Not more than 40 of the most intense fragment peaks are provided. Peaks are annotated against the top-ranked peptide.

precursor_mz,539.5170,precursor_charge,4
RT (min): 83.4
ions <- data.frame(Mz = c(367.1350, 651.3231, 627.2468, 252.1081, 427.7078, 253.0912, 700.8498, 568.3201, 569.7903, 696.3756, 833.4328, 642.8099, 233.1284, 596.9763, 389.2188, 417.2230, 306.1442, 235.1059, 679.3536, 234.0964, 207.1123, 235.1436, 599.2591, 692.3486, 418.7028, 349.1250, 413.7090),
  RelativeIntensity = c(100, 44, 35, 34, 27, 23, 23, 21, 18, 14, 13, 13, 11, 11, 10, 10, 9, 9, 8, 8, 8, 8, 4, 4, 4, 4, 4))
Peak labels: 568.3201 = y5 | 696.3756 = y6 | 833.4328 = y7 | 417.2230 = y7^2 | 569.7903 = y10^2 | 651.3231 = y11^2 | 700.8498 = y12^2 | 596.9763 = y15^3 | 252.1081 = b3 | 367.1350 = b4 | 627.2468 = b6 | 427.7078 = b8^2 | 679.3536 = y6-NH3 | 642.8099 = y11-NH3^2 | 692.3486 = y12-NH3^2 | 234.0964 = b3-H2O | 349.1250 = b4-H2O | 418.7028 = b8-H2O^2 | 599.2591 = a6 | 207.1123 = int. YA-CO | 235.1059 = int. YA | 253.0912 = int. HD | 306.1442 = int. YAA | 389.2188 = int. PYK
Assignment: GGHDPYKVYAAYHQAVNHK (0.99)
Modifications: none
Molecular formula: C98H139N29O27
Share of listed intensity explained: 95%
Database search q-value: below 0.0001
Protein match: Pyruvate dehydrogenase E1 component (aceE, Q88QZ5)
Position in protein: 356-374
Neutral mass: 2154.039 Da
Residues the ladder does not order: G1-H3, P5-Y6, A10-Y12, A15-K19

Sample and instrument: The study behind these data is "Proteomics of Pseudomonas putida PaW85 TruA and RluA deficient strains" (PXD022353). Species: Pseudomonas putida KT2440. Conditions of this sample: strain: PaW85 (KT2440 isogenic); material: whole cells; genotype: wild type; medium: M9 glucose + casamino acids; time: mid-log phase. For digestion, trypsin was used. The experiment used LTQ Orbitrap XL as its mass spectrometer.